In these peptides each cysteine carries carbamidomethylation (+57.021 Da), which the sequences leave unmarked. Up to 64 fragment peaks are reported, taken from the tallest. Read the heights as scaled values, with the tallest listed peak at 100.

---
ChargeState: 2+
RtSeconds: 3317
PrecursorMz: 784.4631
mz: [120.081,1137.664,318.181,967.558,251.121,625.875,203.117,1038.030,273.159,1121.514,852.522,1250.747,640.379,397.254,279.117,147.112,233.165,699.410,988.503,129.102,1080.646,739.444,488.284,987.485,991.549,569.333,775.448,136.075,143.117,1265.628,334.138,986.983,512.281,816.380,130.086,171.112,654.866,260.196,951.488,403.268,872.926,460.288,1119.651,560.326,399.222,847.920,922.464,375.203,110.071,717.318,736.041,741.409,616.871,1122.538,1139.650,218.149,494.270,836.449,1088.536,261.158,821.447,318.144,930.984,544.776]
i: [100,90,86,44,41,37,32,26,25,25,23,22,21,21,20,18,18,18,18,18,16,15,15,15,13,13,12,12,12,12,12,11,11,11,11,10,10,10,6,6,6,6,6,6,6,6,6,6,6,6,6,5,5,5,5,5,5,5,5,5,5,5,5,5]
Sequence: GLFIGIDLVKDHLK
Conf.: firm
Chemical formula: C74H122N18O19
Share of listed intensity explained: 65%
Bond coverage: 12 of 13
Protein match: Ethanolamine-phosphate phospho-lyase (ETNPPL, Q8TBG4)
Organism: Homo sapiens
Measured neutral mass: 1566.912 Da
Residues the ladder does not order: G1-L2
Fragment ions: 110.071 is Imm-H | 120.081 is Imm-F | 129.102 is y1-H2O | 130.086 is y1-NH3 | 143.117 is a2 | 147.112 is y1 | 171.112 is b2 | 233.165 is int(LF-CO) | 260.196 is y2 | 261.158 is int(LF) | 318.181 is b3 | 397.254 is y3 | 399.222 is int(IGID) | 460.288 is a5 | 488.284 is b5 | 494.270 is y4-H2O | 512.281 is y4 | 560.326 is y10-H2O^2 | 569.333 is y10^2 | 616.871 is y11-H2O^2 | 625.875 is y11^2 | 640.379 is y5 | 654.866 is b12^2 | 699.410 is y12^2 | 739.444 is y6 | 775.448 is precursor-H2O^2 | 852.522 is y7 | 967.558 is y8 | 1080.646 is y9 | 1119.651 is y10-H2O | 1137.664 is y10 | 1250.747 is y11

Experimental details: Source organism: Homo sapiens. Fragmented by HCD.